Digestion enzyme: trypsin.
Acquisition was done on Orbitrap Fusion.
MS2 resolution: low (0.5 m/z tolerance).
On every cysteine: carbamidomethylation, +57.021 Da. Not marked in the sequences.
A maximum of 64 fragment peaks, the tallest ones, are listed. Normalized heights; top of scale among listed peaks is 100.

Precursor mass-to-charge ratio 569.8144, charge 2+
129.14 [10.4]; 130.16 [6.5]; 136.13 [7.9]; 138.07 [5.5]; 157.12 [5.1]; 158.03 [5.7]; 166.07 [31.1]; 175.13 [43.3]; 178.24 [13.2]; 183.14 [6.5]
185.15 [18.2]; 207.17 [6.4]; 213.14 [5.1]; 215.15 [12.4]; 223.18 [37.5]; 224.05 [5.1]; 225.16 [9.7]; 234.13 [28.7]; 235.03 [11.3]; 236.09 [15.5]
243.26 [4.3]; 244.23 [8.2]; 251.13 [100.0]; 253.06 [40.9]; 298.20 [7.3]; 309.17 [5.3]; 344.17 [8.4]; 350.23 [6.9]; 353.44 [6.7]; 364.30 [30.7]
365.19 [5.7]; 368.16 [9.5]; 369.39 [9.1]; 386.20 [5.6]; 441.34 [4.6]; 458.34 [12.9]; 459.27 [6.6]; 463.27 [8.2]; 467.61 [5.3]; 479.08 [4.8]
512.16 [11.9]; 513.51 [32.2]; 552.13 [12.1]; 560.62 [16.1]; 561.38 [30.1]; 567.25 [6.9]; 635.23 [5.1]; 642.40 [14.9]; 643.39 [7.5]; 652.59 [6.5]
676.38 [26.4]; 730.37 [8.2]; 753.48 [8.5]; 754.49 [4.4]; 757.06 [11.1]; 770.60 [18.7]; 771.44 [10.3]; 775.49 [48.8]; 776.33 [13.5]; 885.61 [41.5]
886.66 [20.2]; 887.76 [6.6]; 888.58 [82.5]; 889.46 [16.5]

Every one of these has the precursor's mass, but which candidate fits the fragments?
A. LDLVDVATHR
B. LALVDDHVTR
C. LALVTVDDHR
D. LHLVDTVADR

LHLVDTVADR, labeled D. Matched fragment ions of the b and y series: 3 for A, 5 for B, 4 for C and 9 for D.

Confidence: 0.99
What each peak is: y1-H2O 157.12, y1 175.13, a2 223.18, b2 251.13, y3-NH3 344.17, b3 364.30, b3 13C 365.19, b4 463.27, y9²⁺ 513.51, y5 561.38, y6 676.38, y7 775.49, y7 13C 776.33, y8 888.58, y8 13C 889.46